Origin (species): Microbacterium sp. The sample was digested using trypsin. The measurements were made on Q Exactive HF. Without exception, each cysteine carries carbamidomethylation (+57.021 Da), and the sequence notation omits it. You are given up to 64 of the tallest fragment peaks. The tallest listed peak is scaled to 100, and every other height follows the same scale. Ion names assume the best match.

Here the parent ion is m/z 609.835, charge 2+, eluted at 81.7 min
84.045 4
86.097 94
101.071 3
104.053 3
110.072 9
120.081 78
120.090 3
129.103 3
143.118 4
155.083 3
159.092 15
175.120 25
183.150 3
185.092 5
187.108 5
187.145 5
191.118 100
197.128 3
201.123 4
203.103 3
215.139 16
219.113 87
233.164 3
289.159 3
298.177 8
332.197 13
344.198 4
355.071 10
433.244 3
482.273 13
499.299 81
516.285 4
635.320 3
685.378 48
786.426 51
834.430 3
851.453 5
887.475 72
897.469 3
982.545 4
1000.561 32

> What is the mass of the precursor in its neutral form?
1217.655 Da, obtained as 2 × (m/z − 1.00728).

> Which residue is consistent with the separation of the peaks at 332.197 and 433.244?
gap=101.047; residue=threonine (T); residue mass=101.048

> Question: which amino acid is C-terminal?
Arginine, written R.

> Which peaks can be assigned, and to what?
175.120: y1 +R, 289.159: y2 +N, 499.299: y4 +PL, 685.378: y5 +W, 786.426: y6 +T, 887.475: y7 +T, 1000.561: y8 +L, 219.113: b2 +AF, 332.197: b3 +L, 433.244: b4 +T, 482.273: y4-NH3, 982.545: y8-H2O, 516.285: b5-H2O, 191.118: a2, 185.092: TT-H2O internal, 187.145: LT-CO internal, 197.128: LT-H2O internal, 203.103: TT internal, 215.139: LT internal, 86.097: L/I immonium, 120.081: F immonium, 159.092: W immonium

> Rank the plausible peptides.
{"AFLTTWPLNR": "high, 99%"}

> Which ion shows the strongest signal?
The ion a2 gives the peak at m/z 191.118; it corresponds to the first 2 residues (AF), charge 1+, minus CO.

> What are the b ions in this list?
b2, b3 and b4.

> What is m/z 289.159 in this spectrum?
The peak at m/z 289.159 is the ion y2, which here means the last 2 residues (NR), charge 1+.